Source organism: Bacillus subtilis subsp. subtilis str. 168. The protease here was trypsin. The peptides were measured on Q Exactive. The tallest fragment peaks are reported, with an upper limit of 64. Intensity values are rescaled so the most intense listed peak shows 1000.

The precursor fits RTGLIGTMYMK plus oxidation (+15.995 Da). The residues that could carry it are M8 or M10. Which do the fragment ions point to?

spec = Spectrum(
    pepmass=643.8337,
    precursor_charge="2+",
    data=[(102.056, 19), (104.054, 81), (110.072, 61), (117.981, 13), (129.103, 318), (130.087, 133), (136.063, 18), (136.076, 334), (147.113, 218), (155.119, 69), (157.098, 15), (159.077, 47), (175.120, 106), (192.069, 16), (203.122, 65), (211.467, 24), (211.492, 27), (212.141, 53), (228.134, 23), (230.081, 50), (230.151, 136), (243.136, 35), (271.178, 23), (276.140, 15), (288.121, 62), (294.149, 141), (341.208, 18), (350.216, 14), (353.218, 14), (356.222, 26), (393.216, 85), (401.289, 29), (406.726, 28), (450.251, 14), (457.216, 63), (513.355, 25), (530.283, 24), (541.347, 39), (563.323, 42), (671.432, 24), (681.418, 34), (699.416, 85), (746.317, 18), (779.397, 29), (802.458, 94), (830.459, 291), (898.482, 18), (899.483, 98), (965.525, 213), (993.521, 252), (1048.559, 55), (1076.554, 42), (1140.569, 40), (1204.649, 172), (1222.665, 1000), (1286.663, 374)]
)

The site that agrees with y2 at 294.149, b8 at 830.459 and b9 at 993.521 is M10 and not M8. The modification lies on M10, hence RTGLIGTMYM(ox)K.

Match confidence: firm
Annotation: 104.054 (imm. M) | 129.103 (y1-18) | 130.087 (y1-17) | 136.076 (imm. Y) | 147.113 (y1) | 230.151 (y2-64) | 271.178 (b5^2+) | 276.140 (y2-18) | 294.149 (y2) | 341.208 (b7-18^2+) | 350.216 (b7^2+) | 393.216 (y3-64) | 406.726 (b8-18^2+) | 457.216 (y3) | 513.355 (a5) | 541.347 (b5) | 699.416 (b7) | 746.317 (y6) | 802.458 (a8) | 830.459 (b8) | 965.525 (a9) | 993.521 (b9) | 1076.554 (b10-64) | 1140.569 (b10) | 1286.663 (precursor)